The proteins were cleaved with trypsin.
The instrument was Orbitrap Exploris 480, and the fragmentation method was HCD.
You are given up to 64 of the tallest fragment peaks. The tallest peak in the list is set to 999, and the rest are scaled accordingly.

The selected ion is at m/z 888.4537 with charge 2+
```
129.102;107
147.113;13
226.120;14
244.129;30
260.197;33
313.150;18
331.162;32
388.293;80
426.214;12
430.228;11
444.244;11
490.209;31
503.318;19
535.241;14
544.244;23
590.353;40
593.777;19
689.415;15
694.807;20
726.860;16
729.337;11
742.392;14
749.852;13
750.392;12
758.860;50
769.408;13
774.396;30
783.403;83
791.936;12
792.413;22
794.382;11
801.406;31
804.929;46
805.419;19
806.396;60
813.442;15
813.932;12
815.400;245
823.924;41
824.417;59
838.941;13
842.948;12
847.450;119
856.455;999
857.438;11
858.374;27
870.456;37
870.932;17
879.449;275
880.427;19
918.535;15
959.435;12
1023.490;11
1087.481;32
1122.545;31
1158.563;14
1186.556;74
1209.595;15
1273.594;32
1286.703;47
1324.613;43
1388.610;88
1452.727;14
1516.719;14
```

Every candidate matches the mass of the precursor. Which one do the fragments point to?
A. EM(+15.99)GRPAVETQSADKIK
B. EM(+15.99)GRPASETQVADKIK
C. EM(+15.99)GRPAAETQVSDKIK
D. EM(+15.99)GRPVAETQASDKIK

EM(+15.99)GRPAAETQVSDKIK, candidate C. Count the b and y ions that match: 13 for A, 13 for B, 23 for C and 16 for D.

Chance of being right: 0.99
Ions assigned: y1-18 129.102; y1 147.113; internal DK 244.129; y2 260.197; internal SDK-18 313.150; internal SDK 331.162; y3 388.293; b4-64 426.214; internal VSDK 430.228; internal SDKI 444.244; b4 490.209; y4 503.318; b10-18(2+) 535.241; b10(2+) 544.244; y5 590.353; b11(2+) 593.777; y6 689.415; b13(2+) 694.807; b7 729.337; b14-18(2+) 749.852; b14(2+) 758.860; y15-64(2+) 791.936; b8-64 794.382; b15-18(2+) 806.396; b15(2+) 815.400; y15(2+) 823.924; precursor-64(2+) 856.455; b8 858.374; precursor-18(2+) 879.449; y8 918.535; b9 959.435; b10-64 1023.490; b10 1087.481; a11 1158.563; b11 1186.556; b12-64 1209.595; b12 1273.594; y12 1286.703; b13-64 1324.613; b13 1388.610; b14 1516.719